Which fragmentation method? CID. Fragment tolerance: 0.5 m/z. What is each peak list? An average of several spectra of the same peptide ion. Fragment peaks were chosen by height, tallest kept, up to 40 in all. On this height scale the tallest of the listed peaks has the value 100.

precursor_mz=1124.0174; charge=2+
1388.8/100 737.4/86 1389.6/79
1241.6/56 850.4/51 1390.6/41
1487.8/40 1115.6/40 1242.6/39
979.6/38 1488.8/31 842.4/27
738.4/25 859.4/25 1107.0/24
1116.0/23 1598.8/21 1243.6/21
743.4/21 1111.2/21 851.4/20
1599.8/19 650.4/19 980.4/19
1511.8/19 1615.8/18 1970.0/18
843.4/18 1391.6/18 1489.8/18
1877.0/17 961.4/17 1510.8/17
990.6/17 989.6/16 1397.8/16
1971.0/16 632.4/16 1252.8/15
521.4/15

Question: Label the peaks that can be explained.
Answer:
mz,ion
521.4,y4
650.4,y5
737.4,y6
850.4,y7
979.6,y8
1241.6,y10
1388.8,y11
1487.8,y12
1615.8,y13
1877.0,y15
632.4,b5
859.4,b7
1397.8,b11
1510.8,b12
1970.0,b16
961.4,y8-H2O
1598.8,y13-NH3
743.4,b6-NH3
842.4,b7-NH3
989.6,b8-NH3
1116.0,p-NH3++
738.4,y6 isotope
843.4,b7-NH3 isotope
851.4,y7 isotope
980.4,y8 isotope
1242.6,y10 isotope
1488.8,y12 isotope
1511.8,b12 isotope
1599.8,y13-NH3 isotope
1971.0,b16 isotope

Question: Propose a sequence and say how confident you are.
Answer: IQENFQVFDFELSEQDMK
Match confidence: 0.99

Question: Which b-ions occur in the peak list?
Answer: b5, b7, b11, b12 and b16.

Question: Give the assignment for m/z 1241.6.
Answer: The peak at m/z 1241.6 is the ion y10, which here means the last 10 residues (DFELSEQDMK), charge 1+.

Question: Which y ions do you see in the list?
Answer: y4, y5, y6, y7, y8, y10, y11, y12, y13 and y15.

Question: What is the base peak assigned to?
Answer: Assignment for m/z 1388.8: y11, i.e. the last 11 residues (FDFELSEQDMK), charge 1+.